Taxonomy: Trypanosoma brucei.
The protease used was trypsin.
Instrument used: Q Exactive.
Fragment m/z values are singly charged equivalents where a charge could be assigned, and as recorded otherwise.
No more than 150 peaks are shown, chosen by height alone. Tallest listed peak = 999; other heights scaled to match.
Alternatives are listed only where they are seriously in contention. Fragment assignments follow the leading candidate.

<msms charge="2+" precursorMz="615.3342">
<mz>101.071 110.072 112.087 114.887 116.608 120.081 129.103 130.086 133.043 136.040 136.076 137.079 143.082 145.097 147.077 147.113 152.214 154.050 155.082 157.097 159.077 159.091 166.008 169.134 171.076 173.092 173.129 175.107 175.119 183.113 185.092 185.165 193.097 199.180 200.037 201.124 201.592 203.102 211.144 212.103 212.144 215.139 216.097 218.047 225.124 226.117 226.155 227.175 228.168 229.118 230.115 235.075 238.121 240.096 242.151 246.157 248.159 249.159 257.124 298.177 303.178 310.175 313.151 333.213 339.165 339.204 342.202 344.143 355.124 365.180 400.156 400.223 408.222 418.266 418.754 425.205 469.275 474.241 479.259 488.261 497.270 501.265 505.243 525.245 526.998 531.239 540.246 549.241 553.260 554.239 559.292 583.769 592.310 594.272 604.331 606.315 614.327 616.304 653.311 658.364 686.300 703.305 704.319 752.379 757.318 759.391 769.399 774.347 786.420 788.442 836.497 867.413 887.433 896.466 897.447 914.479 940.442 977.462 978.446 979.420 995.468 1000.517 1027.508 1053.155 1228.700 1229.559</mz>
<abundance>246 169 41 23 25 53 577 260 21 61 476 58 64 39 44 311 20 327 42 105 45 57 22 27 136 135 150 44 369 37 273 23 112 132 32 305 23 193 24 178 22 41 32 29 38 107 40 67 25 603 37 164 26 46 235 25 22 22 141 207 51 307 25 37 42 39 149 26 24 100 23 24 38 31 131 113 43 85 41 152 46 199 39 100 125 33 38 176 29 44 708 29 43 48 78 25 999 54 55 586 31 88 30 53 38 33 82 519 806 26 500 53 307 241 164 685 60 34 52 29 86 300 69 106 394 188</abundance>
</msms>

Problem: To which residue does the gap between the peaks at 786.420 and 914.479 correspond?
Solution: A gap of 128.059 fits glutamine (Q), residue mass 128.059.

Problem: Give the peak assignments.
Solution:
y1 +R 175.119
y2 +Q 303.178
y4 +NA 488.261
y5 +A 559.292
y6 +V 658.364
y7 +Q 786.420
y8 +Q 914.479
b2 +TT 203.102
y7-NH3 769.399
y8-NH3 897.447
b2-H2O 185.092
b3-H2O 298.177
a2 175.107
internal ANA 257.124
internal IQQV 469.275
immonium Q 101.071
immonium R-NH3 112.087

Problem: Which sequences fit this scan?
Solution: TTIQQVANAQR, 99%

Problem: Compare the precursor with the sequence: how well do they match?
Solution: The calculated m/z equals 615.3335; accordingly, the error equals +1.2 ppm.

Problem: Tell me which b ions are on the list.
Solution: b2.

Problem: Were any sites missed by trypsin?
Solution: No site was missed.

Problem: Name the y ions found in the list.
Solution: y1, y2, y4, y5, y6, y7 and y8.